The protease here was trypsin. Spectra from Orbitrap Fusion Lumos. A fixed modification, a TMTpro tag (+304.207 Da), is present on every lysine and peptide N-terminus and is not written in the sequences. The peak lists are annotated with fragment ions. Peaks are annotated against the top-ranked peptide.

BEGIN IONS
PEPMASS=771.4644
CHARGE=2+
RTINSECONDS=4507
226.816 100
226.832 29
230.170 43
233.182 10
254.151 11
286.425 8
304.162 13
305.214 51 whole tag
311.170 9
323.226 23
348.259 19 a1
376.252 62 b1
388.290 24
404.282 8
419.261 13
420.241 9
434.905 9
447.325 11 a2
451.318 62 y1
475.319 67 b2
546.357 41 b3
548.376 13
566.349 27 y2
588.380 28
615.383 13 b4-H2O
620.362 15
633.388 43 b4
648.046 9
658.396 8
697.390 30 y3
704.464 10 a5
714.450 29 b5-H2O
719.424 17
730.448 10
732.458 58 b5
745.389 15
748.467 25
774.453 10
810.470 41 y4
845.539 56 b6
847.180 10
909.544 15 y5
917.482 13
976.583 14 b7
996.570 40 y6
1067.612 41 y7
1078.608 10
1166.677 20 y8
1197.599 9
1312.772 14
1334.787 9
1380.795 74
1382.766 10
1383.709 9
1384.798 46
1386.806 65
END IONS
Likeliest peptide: AVASVLMS[+27.9949]K (confidence 0.90)
Mods: formylation on S8
Elemental formula: C56[13C]14H122N12[15N]4O19S
Mass error: -0.1 ppm
Explained intensity: 51%
Bonds covered: 8 of 8
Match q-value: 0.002
Measured neutral mass: 1540.914 Da
Stretches of unproven order: none